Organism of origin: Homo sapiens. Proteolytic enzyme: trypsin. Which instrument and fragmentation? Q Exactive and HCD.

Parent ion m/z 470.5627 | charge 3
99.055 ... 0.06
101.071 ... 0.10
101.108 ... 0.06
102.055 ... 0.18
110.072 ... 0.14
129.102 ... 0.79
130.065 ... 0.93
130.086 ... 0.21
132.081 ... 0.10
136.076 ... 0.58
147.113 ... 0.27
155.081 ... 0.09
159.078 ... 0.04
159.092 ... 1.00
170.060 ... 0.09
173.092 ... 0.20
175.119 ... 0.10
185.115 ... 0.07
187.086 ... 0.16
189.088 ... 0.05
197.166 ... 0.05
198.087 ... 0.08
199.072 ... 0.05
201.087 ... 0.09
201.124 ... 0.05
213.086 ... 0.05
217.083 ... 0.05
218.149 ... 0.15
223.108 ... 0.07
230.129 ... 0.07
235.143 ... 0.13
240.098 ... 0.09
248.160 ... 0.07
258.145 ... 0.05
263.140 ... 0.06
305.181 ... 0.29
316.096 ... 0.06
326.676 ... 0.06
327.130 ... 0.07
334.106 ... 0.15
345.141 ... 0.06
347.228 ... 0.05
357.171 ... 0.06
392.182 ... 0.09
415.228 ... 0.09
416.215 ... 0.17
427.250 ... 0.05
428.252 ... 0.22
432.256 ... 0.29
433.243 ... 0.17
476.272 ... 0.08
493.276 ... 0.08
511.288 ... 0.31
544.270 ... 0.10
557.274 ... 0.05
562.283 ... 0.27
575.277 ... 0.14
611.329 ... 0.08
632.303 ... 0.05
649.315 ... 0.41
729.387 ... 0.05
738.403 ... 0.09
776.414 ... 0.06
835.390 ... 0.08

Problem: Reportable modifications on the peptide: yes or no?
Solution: Yes, the peptide is modified: oxidation on M5.

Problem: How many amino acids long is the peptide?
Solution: The peptide is 12 residues long.

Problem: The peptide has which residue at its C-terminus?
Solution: K (lysine).

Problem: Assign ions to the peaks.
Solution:
147.113 y1
218.149 y2
305.181 y3
433.243 y4
562.283 y5
649.315 y6
835.390 y7
428.252 b4
129.102 y1-H2O
130.086 y1-NH3
201.124 y2-NH3
415.228 y4-H2O
416.215 y4-NH3
544.270 y5-H2O
511.288 b5-CH4SO
557.274 b5-H2O
101.108 a1
316.096 internal-GEM[Oxidation]-H2O
327.130 internal-SEQ-H2O
334.106 internal-GEM[Oxidation]
345.141 internal-SEQ
101.071 imm(Q)
102.055 imm(E)
159.092 imm(W)

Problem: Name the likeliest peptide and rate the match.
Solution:
1. KLGEM[Oxidation]WSEQSAK (prob. 99%)

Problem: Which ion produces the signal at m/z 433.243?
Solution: The peak at m/z 433.243 is the ion y4, which here means the last 4 residues (QSAK), charge 1+.